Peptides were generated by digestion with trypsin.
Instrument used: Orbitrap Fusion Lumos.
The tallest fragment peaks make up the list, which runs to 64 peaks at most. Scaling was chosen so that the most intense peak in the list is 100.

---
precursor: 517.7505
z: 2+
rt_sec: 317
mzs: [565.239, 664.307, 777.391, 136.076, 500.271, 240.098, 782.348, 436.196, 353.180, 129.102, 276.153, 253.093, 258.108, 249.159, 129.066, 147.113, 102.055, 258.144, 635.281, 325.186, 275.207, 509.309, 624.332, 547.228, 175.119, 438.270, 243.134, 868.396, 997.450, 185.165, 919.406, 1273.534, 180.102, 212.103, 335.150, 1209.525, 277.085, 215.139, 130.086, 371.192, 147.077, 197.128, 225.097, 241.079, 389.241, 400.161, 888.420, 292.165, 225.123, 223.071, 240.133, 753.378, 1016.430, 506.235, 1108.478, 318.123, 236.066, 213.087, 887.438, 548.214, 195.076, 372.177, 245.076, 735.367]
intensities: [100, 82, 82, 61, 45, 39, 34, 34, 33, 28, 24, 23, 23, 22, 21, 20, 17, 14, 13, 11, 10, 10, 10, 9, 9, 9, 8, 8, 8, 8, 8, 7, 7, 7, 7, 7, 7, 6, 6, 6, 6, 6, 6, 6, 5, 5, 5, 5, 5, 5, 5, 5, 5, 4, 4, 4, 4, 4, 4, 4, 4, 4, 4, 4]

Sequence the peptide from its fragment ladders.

Since the precursor at m/z 517.7505 has charge 2+, its neutral mass is 1033.486 Da.

Starting from water plus a proton (19.018), the y series reads from the C-terminus:
y1 175.119: +156.101 = R
y2 335.150: +160.031 = C(+57.02)
y3 436.196: +101.046 = T
y4 565.239: +129.043 = E
y5 664.307: +99.068 = V
y6 777.391: +113.084 = L/I
Last y ion to MH+: 257.10 = perhaps A + W, or C(+57.02) + P, or E + Q (order unknown)

The b-ion series, read from the N-terminus, with a start of 1.007 (one proton):
b2 258.108: +257.101 = perhaps A + W, or C(+57.02) + P, or E + Q (order unknown)
b3 371.192: +113.084 = L/I

Result: [257.101 Da]LVETC[Carbamidomethyl]R, incomplete where a mass is shown. Any L could be I.

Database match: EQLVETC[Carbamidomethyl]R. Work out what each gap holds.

Gap 257.101 -> EQ (257.101)
Peptide mass: 1033.486 Da (calculated).

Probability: 99%
Peak labels: a1 (102.055), y1 (175.119), b2-H2O (240.098), b2-NH3 (241.079), b2 (258.108), y2-NH3 (318.123), y2 (335.150), b3-H2O (353.180), b3 (371.192), y3 (436.196), y4-H2O (547.228), y4-NH3 (548.214), y4 (565.239), y5 (664.307), y6 (777.391), y7-H2O (887.438), y7-NH3 (888.420)